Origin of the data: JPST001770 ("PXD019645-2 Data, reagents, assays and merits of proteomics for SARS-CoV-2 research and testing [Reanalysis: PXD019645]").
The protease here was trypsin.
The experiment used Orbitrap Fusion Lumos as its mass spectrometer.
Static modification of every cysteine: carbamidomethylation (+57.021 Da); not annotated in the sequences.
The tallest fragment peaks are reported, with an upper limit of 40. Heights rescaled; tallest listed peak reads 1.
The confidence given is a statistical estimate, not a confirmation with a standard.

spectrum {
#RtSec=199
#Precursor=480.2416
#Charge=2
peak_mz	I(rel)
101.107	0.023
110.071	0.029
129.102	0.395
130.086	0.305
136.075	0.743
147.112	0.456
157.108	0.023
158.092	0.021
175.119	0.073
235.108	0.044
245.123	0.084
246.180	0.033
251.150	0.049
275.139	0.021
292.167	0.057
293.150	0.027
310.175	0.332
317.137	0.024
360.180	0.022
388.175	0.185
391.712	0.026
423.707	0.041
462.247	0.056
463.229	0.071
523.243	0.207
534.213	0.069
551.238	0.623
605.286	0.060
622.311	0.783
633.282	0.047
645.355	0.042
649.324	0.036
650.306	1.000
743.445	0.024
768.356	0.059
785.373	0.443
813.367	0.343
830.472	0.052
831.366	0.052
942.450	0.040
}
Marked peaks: 101.107 is K immonium, 129.102 is y1-H2O, 130.086 is y1-NH3, 136.075 is Y immonium, 147.112 is y1, 235.108 is internal-AY, 292.167 is y2-H2O, 293.150 is y2-NH3, 310.175 is y2, 317.137 is b2, 360.180 is a3, 388.175 is b3, 523.243 is a4, 534.213 is b4-NH3, 551.238 is b4, 622.311 is a5, 633.282 is b5-NH3, 650.306 is b5, 785.373 is a6, 813.367 is b6
Proposed peptide: RCAYVYK
Certainty: 0.99
Mods: only the fixed ones; Chemical formula: C43H66N12O11S; Explained intensity: 87%; Order not fixed by the main ion series: R1-C2